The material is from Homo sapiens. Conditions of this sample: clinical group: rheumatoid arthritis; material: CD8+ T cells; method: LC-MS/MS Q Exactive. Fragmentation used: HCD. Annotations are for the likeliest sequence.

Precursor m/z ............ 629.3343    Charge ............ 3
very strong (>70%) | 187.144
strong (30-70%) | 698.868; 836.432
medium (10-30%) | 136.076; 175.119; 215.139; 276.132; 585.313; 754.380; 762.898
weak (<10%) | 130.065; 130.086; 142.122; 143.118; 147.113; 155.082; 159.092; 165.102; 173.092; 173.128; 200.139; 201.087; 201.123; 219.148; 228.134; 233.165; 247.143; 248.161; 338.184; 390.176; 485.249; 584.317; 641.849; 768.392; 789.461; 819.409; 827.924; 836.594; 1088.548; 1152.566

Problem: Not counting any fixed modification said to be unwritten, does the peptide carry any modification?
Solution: The answer is no.

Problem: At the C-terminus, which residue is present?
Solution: That is arginine (R).

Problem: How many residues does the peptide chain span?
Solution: A total of 15 residues.

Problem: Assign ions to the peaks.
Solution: 175.119 = y1, 338.184 = y2, 485.249 = y3, 584.317 = y4, 585.313 = y9++, 641.849 = y10++, 698.868 = y11++, 762.898 = y12++, 836.432 = y13++, 215.139 = b2, 1152.566 = y9-NH3, 754.380 = y12-NH3++, 827.924 = y13-NH3++, 187.144 = a2, 173.128 = IS-CO internal, 200.139 = NI-CO internal, 201.123 = IS internal, 219.148 = VF-CO internal, 228.134 = NI internal, 247.143 = VF internal, 276.132 = FQ internal, 390.176 = FQN internal, 136.076 = immonium Y

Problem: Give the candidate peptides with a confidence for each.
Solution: TIFQNISNLRDVFYR, 99%

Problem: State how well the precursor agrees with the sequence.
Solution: The error is -1.9 ppm relative to the theoretical m/z of 629.3355.

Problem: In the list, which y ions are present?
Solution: y1, y2, y3, y4, y9, y10, y11, y12 and y13.

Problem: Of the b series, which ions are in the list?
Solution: b2.

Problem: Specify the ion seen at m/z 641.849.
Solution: The m/z 641.849 peak is y10++, meaning the last 10 residues (ISNLRDVFYR), charge 2+.